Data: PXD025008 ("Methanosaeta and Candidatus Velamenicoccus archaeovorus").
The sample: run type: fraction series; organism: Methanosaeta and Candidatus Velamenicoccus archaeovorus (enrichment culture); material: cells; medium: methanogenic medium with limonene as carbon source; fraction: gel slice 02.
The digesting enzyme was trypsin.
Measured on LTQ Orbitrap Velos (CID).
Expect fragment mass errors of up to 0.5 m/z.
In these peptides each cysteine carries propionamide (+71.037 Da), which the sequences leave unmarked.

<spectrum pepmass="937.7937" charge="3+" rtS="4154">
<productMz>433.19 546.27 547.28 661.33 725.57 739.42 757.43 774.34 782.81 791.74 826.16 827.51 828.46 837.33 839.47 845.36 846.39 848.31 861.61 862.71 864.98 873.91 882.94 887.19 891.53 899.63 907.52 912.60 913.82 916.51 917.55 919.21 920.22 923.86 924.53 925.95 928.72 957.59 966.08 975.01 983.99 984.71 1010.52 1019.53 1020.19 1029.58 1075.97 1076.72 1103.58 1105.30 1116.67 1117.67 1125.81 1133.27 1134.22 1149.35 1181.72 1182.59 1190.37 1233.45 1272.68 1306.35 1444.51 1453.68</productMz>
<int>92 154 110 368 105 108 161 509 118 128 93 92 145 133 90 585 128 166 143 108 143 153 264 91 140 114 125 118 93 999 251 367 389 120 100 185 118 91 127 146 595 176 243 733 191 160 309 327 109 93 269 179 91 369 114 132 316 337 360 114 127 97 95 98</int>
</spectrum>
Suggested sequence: TVTSGTPLAM(ox)EEGYELSIAAIDIDGNK, almost certain, 99%
Molecular formula: C120H195N29O46S; Share of listed intensity explained: 61%; Bonds covered: 15 of 26; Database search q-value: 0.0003; Measured neutral mass: 2810.359 Da; Stretches of unproven order: T1-V2, T3-T6, P7-L8, G13-Y14, E15-L16, D24-K27
Fragment assignments: 916.51 y(9) | 1019.53 b(20)^2+ | 983.99 b(19)^2+ | 845.36 y(8) | 774.34 y(7) | 1133.27 y(21)^2+ | 661.33 y(6) | 919.21 y(17)^2+ | 1190.37 b(23)^2+ | 1075.97 b(21)^2+ | 1116.67 y(11) | 882.94 b(17)-H2O^2+ | 917.55 y(9) M+1 | 1010.52 b(20)-H2O^2+ | 1117.67 y(11) M+1 | 848.31 b(16)^2+ | 757.43 b(8) | 1029.58 y(10) | 546.27 y(5) | 975.01 b(19)-H2O^2+ | 828.46 b(9) | 846.39 y(8) M+1 | 782.81 b(15)-H2O^2+ | 1233.45 b(12) | 739.42 b(8)-H2O | 1453.68 b(14) | 1306.35 y(25)^2+ | 433.19 y(4) | 839.47 b(16)-H2O^2+